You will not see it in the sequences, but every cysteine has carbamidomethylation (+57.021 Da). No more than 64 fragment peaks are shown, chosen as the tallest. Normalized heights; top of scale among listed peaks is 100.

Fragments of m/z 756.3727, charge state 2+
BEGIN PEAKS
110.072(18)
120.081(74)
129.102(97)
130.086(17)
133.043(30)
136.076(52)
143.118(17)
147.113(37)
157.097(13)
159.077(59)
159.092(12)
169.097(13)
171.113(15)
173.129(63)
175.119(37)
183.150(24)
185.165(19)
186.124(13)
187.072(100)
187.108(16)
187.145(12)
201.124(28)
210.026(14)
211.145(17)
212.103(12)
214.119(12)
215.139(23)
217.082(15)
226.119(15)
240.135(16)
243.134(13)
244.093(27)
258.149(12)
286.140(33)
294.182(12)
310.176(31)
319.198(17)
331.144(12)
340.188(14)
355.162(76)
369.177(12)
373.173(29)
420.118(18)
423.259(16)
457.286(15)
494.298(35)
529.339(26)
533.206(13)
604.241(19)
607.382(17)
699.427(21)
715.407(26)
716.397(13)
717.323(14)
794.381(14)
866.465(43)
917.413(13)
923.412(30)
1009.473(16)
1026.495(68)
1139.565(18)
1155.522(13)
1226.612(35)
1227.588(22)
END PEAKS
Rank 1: DAVSICGSDIALYK
Assignment confidence: very strong
Other possibilities: -
Elemental formula: C65H106N16O23S | Share of listed intensity explained: 60% | Backbone bonds with an ion: 10 of 13 | From protein: Uncharacterized protein (DPMN_032298, A0A9D4M2L6) | Neutral mass: 1510.731 Da | Termini: one end was not made by the enzyme
What each peak is: y1-18 129.102, y1-17 130.086, immonium C(cam) 133.043, immonium Y 136.076, internal-AV-28 143.118, y1 147.113, a2 159.077, internal-VS-18 169.097, internal-AV 171.113, internal-SI-28 173.129, b2 187.072, internal-VS 187.108, internal-SI 201.124, a3 258.149, b3 286.140, y2 310.176, internal-ICG 331.144, b4-18 355.162, b4 373.173, internal-CGSD 420.118, y3 423.259, y4 494.298, y5 607.382, y8 866.465, y9-17 1009.473, y9 1026.495, y10 1139.565, y11 1226.612

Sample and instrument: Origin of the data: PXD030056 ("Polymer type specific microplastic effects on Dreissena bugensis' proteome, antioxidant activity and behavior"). The biological source of the sample is Dreissena rostriformis bugensis. Sample details: material: digestive gland. Enzymatic digestion was performed using trypsin. Note that the instrument was Q Exactive HF-X.